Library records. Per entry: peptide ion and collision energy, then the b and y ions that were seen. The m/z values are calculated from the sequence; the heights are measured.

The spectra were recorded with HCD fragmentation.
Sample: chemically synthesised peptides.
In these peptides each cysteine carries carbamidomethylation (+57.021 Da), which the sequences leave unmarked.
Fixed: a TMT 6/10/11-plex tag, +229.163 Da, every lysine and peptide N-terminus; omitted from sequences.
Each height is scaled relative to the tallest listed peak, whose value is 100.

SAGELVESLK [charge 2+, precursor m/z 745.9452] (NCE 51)
-----
(317.202, 51) [b1]
(376.276, 22) [y1]
(388.239, 26) [b2]
(445.261, 41) [b3]
(489.360, 5) [y2]
(574.303, 100) [b4]
(576.392, 4) [y3]
(687.387, 24) [b5]
(705.434, 2) [y4]
(786.456, 6) [b6]
(915.498, 2) [b7]
-----

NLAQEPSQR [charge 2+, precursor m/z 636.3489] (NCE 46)
-----
(175.119, 69) [y1]
(303.178, 12) [y2]
(344.213, 97) [b1]
(390.210, 5) [y3]
(457.297, 71) [b2]
(487.262, 100) [y4]
(528.334, 83) [b3]
(616.305, 7) [y5]
(656.393, 55) [b4]
(744.363, 7) [y6]
(785.435, 28) [b5]
(815.401, 14) [y7]
(882.488, 2) [b6]
(928.485, 9) [y8]
-----

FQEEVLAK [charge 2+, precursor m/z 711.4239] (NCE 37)
-----
(376.276, 62) [y1]
(377.239, 51) [b1]
(447.313, 59) [y2]
(505.297, 37) [b2]
(560.397, 56) [y3]
(634.340, 40) [b3]
(659.465, 32) [y4]
(763.382, 100) [b4]
(788.508, 24) [y5]
(862.451, 70) [b5]
(917.551, 21) [y6]
(975.535, 49) [b6]
(1045.609, 19) [y7]
(1046.572, 31) [b7]
-----